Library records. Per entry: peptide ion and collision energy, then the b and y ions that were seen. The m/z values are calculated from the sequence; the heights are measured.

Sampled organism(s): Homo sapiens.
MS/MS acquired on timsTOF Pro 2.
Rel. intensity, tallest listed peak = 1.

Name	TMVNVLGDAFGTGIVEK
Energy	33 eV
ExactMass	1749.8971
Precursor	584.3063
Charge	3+
MZ,Rel. Int.,label
233.095,0.708,b2
375.224,0.432,y3
425.737,0.317,y8^2
446.207,0.856,b4
488.308,0.251,y4
545.275,0.897,b5
545.329,0.407,y5
547.280,0.041,y11^2
646.377,0.309,y6
658.359,0.074,b6
703.398,1.000,y7
715.381,0.304,b7
830.408,0.329,b8
850.467,0.276,y8
901.445,0.185,b9
921.504,0.416,y9
1036.531,0.152,y10
1093.552,0.099,y11
1206.636,0.177,y12
$$$$

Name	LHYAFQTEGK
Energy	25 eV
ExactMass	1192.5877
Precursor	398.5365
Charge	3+
MZ,Rel. Int.,label
204.134,0.251,y2
251.150,1.000,b2
333.177,0.430,y3
414.214,0.257,b3
434.225,0.564,y4
485.251,0.726,b4
540.759,0.564,y9^2
562.283,0.525,y5
632.319,0.285,b5
760.378,0.363,b6
861.425,0.503,b7
$$$$

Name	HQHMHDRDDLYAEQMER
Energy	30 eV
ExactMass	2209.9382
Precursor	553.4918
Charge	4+
MZ,Rel. Int.,label
382.174,0.425,y6^2
403.184,0.175,b3
435.202,0.204,y3
463.705,0.507,y7^2
563.261,1.000,y4
586.736,0.418,b9^2
643.278,0.464,b10^2
671.283,0.204,b5
692.303,0.486,y5
724.810,0.407,b11^2
760.328,0.354,b12^2
763.340,0.375,y6
824.850,0.407,b13^2
839.368,0.243,y13^2
926.404,0.204,y7
1039.488,0.189,y8
$$$$

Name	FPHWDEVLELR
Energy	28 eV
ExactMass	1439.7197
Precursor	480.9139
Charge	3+
MZ,Rel. Int.,label
245.128,0.242,b2
288.203,0.354,y2
382.187,0.277,b3
406.672,0.214,b6^2
417.246,1.000,y3
530.330,0.547,y4
598.807,0.330,y9^2
629.398,0.197,y5
647.333,0.361,y10^2
683.294,0.228,b5
758.441,0.193,y6
812.336,0.291,b6
873.468,0.119,y7
911.405,0.232,b7
1059.547,0.095,y8
$$$$

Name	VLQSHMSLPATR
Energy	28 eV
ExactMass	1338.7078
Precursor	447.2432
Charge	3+
MZ,Rel. Int.,label
444.257,0.207,y4
456.740,0.729,y8^2
500.256,0.473,y9^2
564.285,0.479,y10^2
620.827,1.000,y11^2
644.373,0.383,y6
775.413,0.495,y7
912.472,0.239,y8
999.504,0.670,y9
$$$$

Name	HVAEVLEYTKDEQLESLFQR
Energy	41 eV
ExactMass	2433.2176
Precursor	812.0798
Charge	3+
MZ,Rel. Int.,label
237.135,0.280,b2
303.178,0.171,y2
308.172,0.379,b3
390.206,0.426,y6^2
437.214,0.273,b4
450.246,0.233,y3
536.283,0.422,b5
563.330,0.264,y4
585.811,0.065,b10^2
643.325,0.463,b11^2
649.367,0.895,b6
650.362,0.550,y5
696.859,0.413,y11^2
707.846,0.220,b12^2
747.383,0.236,y12^2
771.875,0.323,b13^2
778.409,0.696,b7
779.405,0.981,y6
828.417,0.304,b14^2
828.915,0.422,y13^2
892.489,0.410,y7
892.939,0.171,b15^2
893.436,0.283,y14^2
936.455,0.183,b16^2
941.473,0.432,b8
949.978,0.311,y15^2
999.513,0.264,y16^2
1020.547,0.158,y8
1042.520,0.270,b9
1064.034,0.395,y17^2
1066.531,0.143,b18^2
1099.552,1.000,y18^2
1130.560,0.171,b19^2
1149.087,0.541,y19^2
1149.590,0.391,y9
1170.615,0.130,b10
1264.617,0.189,y10
1392.712,0.115,y11
1493.759,0.180,y12
1655.828,0.168,b14
$$$$